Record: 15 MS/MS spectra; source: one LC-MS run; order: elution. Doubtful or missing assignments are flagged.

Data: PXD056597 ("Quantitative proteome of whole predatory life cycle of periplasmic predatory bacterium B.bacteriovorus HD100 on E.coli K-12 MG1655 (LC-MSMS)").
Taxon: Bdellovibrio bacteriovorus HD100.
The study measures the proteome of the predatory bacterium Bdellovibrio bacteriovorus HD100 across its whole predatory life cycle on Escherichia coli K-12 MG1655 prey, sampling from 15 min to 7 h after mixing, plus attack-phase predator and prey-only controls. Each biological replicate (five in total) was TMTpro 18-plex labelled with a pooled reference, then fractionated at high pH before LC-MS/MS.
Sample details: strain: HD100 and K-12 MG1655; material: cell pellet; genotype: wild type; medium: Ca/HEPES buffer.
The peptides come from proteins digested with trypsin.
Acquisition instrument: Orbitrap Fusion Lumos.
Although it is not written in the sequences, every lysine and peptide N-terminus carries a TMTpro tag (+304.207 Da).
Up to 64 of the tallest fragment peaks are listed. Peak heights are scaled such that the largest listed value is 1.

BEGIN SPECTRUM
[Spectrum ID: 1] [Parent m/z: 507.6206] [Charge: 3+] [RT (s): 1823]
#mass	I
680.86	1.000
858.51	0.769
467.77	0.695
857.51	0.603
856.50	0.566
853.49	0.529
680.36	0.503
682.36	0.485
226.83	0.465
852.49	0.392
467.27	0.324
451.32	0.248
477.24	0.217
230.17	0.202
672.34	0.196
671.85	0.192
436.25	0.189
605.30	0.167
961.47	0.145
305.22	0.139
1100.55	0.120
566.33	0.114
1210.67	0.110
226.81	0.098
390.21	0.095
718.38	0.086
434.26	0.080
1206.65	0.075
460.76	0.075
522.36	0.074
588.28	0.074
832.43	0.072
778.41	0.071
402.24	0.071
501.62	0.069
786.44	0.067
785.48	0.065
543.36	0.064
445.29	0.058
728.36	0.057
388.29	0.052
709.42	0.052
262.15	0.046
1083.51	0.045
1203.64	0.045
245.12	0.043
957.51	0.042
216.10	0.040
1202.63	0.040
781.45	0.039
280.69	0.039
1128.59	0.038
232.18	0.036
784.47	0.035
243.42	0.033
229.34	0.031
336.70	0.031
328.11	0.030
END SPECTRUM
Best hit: VRENLQSQSR
Probability correct: 0.90
Modifications: only the fixed ones
Molecular formula: C56[13C]7H110N20[15N]2O21
Fragment ions: 245.12 y2-NH3, 262.15 y2, 280.69 b2++, 305.22 whole tag, 336.70 b3-NH3++, 390.21 y3, 402.24 b4++, 477.24 y4, 501.62 parent-H2O+++, 543.36 b2-NH3, 566.33 b7++, 588.28 y5-NH3, 605.30 y5, 718.38 y6, 786.44 b4-NH3, 832.43 y7, 961.47 y8, 1100.55 y9-NH3

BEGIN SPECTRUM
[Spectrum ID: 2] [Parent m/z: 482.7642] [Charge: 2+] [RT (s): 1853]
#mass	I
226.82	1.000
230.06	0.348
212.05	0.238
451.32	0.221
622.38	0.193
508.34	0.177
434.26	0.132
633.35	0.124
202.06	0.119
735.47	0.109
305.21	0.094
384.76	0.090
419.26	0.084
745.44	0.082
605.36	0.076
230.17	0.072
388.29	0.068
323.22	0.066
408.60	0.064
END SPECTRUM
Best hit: no confident match

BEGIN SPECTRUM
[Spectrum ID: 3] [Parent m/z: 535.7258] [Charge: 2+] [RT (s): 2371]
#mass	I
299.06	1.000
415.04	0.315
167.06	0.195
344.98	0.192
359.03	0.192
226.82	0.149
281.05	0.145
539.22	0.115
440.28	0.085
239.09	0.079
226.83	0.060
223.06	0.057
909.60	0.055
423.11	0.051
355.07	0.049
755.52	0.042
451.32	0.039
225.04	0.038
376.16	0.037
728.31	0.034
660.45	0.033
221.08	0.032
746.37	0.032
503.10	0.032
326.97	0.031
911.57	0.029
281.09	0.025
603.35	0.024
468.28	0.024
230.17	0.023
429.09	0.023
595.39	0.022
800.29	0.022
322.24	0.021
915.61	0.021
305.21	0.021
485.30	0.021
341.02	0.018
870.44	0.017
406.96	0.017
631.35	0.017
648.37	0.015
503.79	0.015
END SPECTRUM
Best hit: unassigned

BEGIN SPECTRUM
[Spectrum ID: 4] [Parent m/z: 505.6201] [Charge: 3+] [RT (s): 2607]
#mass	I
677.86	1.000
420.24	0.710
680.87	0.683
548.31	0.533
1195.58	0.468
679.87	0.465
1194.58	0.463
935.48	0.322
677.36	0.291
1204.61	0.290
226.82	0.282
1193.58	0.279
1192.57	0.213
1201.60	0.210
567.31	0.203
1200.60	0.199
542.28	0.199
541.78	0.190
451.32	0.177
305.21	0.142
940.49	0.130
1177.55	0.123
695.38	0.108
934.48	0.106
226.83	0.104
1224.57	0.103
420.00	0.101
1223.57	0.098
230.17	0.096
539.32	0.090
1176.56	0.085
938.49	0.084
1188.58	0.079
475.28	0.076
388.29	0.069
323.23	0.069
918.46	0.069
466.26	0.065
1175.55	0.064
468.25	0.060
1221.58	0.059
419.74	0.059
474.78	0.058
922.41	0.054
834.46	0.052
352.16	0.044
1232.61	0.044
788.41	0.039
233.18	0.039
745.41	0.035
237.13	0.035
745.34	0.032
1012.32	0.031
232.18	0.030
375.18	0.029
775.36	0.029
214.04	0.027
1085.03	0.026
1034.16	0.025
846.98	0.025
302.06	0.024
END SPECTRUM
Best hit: DFPRDEK
Probability correct: 0.80
Fragment ions: 305.21 whole tag, 420.24 b1, 451.32 y1, 466.26 y5-NH3++, 468.25 b5++, 474.78 y5++, 539.32 a2, 548.31 y6++, 567.31 b2, 695.38 y3, 834.46 y4-NH3, 918.46 b5-NH3

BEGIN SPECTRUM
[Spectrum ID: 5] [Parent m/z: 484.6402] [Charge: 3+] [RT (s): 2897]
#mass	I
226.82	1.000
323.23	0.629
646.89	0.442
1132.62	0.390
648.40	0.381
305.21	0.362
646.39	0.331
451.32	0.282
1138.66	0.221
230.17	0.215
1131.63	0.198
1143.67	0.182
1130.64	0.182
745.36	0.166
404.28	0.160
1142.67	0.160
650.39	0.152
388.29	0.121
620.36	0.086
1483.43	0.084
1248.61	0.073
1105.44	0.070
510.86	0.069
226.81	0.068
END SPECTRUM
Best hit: no peptide assigned

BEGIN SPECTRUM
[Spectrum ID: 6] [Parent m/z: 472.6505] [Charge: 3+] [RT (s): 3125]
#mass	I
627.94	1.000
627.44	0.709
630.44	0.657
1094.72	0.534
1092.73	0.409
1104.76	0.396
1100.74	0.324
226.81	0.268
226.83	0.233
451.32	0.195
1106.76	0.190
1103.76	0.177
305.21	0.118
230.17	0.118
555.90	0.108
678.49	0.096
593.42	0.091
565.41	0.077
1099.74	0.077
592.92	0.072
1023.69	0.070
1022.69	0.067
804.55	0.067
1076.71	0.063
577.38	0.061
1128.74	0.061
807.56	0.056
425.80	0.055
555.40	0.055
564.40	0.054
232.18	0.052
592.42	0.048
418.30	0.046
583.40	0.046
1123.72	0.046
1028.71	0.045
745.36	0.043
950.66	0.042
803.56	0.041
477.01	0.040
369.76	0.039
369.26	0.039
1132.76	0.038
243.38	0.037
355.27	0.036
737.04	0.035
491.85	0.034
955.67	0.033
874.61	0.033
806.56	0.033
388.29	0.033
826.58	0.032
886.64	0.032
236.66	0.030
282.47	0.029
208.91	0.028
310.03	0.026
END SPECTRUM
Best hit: no peptide assigned

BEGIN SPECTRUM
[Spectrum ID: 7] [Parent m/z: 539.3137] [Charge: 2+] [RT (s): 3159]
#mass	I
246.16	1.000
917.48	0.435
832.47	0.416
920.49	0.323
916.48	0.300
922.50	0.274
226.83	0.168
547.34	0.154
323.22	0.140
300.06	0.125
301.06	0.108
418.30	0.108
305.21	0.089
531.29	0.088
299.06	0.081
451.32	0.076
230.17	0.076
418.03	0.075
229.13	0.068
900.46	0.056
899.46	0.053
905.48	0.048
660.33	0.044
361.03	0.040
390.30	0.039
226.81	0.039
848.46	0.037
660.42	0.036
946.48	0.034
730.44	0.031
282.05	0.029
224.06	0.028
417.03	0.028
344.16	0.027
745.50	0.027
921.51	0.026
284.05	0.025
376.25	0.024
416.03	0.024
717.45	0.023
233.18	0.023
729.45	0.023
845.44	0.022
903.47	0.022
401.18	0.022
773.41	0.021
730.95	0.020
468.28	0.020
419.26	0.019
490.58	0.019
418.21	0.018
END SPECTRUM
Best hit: LELGDAR
Probability correct: 0.80
Fragment ions: 229.13 y2-NH3, 246.16 y2, 305.21 whole tag, 344.16 y3-NH3, 390.30 a1, 401.18 y4-NH3, 418.21 y4, 418.30 b1, 531.29 y5, 547.34 b2, 660.33 y6, 660.42 b3, 717.45 b4, 832.47 b5

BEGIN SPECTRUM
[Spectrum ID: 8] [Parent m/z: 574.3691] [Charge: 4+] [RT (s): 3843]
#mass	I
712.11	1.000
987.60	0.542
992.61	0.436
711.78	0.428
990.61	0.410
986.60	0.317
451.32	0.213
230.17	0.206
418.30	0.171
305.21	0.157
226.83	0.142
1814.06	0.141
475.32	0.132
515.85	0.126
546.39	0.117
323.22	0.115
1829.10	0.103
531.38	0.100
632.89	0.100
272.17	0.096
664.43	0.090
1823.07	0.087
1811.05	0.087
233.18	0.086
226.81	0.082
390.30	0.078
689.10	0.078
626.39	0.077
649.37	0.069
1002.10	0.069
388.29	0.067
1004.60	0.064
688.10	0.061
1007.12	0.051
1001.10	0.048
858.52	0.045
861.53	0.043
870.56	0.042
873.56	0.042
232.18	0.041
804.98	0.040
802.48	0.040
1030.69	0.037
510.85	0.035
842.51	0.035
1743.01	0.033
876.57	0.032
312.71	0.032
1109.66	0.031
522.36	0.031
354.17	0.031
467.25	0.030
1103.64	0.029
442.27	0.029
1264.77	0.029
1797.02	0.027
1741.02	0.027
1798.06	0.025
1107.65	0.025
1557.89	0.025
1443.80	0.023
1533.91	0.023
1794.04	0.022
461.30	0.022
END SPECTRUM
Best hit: LLGKEDFKK
Probability correct: 0.60
Fragment ions: 305.21 whole tag, 390.30 a1, 418.30 b1, 451.32 y1, 510.85 b4++, 515.85 y3++, 531.38 b2, 626.39 y8+++, 632.89 b6++, 1030.69 y3, 1264.77 b6

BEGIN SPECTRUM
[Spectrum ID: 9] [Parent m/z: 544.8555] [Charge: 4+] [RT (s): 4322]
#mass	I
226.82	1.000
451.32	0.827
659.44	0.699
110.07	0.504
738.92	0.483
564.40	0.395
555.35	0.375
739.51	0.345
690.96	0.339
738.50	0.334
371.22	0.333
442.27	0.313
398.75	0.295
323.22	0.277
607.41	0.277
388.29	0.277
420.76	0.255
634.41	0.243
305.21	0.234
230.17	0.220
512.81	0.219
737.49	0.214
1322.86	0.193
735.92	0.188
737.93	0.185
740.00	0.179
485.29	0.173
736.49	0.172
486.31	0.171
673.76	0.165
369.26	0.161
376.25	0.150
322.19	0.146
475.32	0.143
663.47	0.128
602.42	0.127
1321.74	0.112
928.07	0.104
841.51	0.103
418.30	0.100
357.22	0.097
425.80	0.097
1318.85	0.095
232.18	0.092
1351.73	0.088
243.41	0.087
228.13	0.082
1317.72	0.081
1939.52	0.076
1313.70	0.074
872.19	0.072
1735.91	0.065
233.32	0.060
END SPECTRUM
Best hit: VAALHLDKLGVK
Probability correct: 0.95
Modifications: only the fixed ones
Molecular formula: C82[13C]21H177N19[15N]6O24
Fragment ions: 110.07 imm H, 305.21 whole tag, 322.19 int(ALH), 398.75 b5++, 451.32 y1, 475.32 b2, 486.31 b8+++, 512.81 b7++, 607.41 y3, 634.41 y6++, 659.44 b4, 690.96 y7++

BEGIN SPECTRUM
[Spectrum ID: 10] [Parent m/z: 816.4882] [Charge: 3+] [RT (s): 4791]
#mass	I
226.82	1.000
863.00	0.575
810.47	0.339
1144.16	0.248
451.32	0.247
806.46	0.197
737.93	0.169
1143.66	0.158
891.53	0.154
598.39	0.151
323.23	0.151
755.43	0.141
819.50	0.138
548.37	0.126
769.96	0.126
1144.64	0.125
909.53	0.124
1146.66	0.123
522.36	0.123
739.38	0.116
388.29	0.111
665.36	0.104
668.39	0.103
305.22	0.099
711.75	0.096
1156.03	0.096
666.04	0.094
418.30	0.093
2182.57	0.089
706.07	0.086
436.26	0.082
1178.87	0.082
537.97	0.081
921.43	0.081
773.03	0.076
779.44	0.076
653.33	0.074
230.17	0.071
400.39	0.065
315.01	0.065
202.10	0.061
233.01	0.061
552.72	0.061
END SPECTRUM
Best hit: MQTIINTKVPDFK
Probability correct: 0.95
Modifications: only the fixed ones
Molecular formula: C93[13C]21H190N20[15N]6O29S
Fragment ions: 305.22 whole tag, 436.26 b1, 451.32 y1, 598.39 y2, 665.36 b3, 769.96 b8++, 810.47 y4, 819.50 b9++, 891.53 b5, 909.53 y5

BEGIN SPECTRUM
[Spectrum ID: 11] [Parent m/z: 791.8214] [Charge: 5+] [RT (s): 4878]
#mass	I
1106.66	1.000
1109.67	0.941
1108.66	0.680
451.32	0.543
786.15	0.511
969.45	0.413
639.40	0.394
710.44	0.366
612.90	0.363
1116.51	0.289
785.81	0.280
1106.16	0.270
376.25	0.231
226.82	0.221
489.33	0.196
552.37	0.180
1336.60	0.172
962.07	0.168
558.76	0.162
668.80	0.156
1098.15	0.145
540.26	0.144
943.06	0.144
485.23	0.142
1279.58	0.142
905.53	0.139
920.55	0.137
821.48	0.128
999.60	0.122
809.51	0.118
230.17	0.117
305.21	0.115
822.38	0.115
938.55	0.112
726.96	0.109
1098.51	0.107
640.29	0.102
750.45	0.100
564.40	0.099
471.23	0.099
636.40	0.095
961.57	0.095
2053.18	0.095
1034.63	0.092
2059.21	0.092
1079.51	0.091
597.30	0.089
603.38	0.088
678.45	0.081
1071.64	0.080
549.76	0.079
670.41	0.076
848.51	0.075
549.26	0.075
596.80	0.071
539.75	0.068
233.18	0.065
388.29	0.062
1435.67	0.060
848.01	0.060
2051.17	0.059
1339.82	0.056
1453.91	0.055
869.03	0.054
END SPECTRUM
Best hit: none found
Seems to contain ions of: AIFNAVLDKNNIK/3 at m/z 791.49, with 451.32 y1, 489.33 b2, 564.40 y2, 636.40 b3, 678.45 y3, 750.45 b4, 821.48 b5, 1339.82 y6

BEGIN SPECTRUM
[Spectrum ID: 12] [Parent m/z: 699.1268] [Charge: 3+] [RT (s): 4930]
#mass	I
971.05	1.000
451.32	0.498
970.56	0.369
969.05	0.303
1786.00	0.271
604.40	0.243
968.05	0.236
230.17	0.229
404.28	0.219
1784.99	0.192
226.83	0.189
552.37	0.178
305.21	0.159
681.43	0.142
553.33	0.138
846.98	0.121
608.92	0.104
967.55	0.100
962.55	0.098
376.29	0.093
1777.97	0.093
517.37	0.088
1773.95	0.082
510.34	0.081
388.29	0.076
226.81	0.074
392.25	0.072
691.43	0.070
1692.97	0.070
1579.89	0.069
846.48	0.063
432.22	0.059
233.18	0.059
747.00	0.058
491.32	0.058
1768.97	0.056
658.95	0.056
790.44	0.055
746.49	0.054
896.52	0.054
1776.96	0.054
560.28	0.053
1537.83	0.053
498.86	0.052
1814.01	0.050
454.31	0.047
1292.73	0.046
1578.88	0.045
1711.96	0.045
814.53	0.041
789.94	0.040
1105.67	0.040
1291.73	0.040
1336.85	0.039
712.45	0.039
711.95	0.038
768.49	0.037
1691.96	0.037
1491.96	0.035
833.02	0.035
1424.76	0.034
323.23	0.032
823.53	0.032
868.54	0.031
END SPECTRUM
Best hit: SVLPIVADIKK
Probability correct: 0.75
Fragment ions: 305.21 whole tag, 392.25 b1, 451.32 y1, 491.32 b2, 498.86 y3++, 604.40 b3, 746.49 y8++, 747.00 y8++ isotope, 814.53 b5, 1491.96 y8
Further peaks fit a co-eluting peptide: VLSSIADKLQAGER/3 at m/z 699.08, with 432.22 y4, 517.37 b2, 560.28 y5, 691.43 b4, 1105.67 y7, 1291.73 y9, 1578.88 y12, 1691.96 y13

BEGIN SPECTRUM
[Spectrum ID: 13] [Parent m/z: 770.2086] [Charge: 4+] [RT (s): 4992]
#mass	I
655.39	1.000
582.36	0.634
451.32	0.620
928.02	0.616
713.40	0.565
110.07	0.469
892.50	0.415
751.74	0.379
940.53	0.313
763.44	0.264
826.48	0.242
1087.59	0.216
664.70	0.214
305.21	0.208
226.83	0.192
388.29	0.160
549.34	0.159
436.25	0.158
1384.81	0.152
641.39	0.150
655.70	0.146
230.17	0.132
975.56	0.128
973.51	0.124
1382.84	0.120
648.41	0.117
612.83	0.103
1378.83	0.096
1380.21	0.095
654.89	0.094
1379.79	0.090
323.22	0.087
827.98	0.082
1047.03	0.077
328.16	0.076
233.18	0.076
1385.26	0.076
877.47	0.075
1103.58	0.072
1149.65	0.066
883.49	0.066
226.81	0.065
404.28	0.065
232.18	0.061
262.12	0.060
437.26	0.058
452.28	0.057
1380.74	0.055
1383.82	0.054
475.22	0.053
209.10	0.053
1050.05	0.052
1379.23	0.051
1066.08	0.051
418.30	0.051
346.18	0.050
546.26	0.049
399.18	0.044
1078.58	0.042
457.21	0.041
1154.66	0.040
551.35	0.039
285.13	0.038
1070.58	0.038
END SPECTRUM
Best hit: none found
Seems to contain ions of: MLVDNKPFTEAHFNLMMK/4 at m/z 770.43, with 451.32 y1, 549.34 b2, 582.36 y2, 648.41 b3, 713.40 y3, 763.44 b4, 826.48 y4, 940.53 y5, 1087.59 y6

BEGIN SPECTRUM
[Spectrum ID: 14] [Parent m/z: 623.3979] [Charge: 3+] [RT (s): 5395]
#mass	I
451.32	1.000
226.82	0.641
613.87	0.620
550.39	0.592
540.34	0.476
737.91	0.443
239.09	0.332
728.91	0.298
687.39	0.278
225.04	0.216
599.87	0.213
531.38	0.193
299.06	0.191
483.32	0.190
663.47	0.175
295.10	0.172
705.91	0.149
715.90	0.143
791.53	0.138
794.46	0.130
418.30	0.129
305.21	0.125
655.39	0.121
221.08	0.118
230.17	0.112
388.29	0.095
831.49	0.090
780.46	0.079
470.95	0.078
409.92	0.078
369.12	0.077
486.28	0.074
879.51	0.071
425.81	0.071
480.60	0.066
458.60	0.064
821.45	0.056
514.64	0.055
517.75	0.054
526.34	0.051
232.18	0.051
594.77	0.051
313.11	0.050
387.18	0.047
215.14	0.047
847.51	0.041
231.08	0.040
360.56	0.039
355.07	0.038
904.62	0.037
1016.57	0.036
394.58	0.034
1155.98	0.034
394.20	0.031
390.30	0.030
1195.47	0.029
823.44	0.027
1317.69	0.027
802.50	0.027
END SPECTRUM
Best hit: unassigned

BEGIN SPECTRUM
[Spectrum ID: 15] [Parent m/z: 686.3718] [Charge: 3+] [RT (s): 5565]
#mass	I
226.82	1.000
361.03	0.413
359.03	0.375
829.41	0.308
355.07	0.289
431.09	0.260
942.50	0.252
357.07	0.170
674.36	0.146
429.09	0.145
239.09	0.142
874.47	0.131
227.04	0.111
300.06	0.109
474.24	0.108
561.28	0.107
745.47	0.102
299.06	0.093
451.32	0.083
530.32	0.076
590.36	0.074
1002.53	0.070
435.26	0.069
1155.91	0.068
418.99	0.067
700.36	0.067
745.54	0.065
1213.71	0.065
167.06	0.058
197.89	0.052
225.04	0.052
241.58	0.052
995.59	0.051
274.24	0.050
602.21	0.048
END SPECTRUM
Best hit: YTMEIIQSILSGQGGR
Probability correct: 0.99
Modifications: only the fixed ones
Molecular formula: C83[13C]7H150N22[15N]2O28S
Fragment ions: 474.24 y5, 561.28 y6, 674.36 y7, 700.36 b3, 829.41 b4, 874.47 y9, 942.50 b5, 1002.53 y10